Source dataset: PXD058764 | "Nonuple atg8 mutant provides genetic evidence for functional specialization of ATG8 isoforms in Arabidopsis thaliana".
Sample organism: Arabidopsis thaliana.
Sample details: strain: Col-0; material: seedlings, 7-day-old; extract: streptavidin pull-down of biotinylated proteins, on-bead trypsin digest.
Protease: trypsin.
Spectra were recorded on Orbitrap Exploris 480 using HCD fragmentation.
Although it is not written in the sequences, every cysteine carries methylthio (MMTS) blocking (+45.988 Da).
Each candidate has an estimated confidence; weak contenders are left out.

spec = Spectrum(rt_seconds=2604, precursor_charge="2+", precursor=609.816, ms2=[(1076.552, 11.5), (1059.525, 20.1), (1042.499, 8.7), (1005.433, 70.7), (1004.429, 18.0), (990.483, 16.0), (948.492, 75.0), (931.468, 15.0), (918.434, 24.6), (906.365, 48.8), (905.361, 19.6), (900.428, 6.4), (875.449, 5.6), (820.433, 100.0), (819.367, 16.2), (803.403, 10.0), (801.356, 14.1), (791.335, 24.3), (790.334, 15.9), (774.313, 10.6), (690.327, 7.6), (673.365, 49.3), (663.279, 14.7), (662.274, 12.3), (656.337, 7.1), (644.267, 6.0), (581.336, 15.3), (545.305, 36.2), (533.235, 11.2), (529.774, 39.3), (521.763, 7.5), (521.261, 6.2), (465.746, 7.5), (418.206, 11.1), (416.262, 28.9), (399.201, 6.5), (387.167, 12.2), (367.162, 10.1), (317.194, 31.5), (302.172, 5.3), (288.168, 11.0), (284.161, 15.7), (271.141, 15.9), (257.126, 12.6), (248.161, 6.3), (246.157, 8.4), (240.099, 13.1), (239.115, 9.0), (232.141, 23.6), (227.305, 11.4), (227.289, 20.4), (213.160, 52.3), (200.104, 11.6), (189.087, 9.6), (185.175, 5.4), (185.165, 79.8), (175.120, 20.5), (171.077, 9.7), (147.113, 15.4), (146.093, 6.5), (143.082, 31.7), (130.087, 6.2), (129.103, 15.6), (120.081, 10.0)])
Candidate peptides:
1. AAQQFQEVAAR (near certain)
Molecular formula: C52H83N17O17
Explained intensity: 44%
Bonds covered: 9 of 10
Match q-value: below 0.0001
Precursor neutral mass: 1217.617 Da
Interpreted peaks:
  120.081 imm F
  143.082 b2
  175.120 y1
  200.104 internal AQ
  246.157 y2
  257.126 internal QQ
  271.141 b3
  317.194 y3
  399.201 b4
  416.262 y4
  465.746 y8-H2O^2
  529.774 y9-H2O^2
  533.235 internal QFQE
  545.305 y5
  656.337 y6-NH3
  673.365 y6
  803.403 y7-NH3
  820.433 y7
  931.468 y8-NH3
  948.492 y8
  1059.525 y9-NH3
  1076.552 y9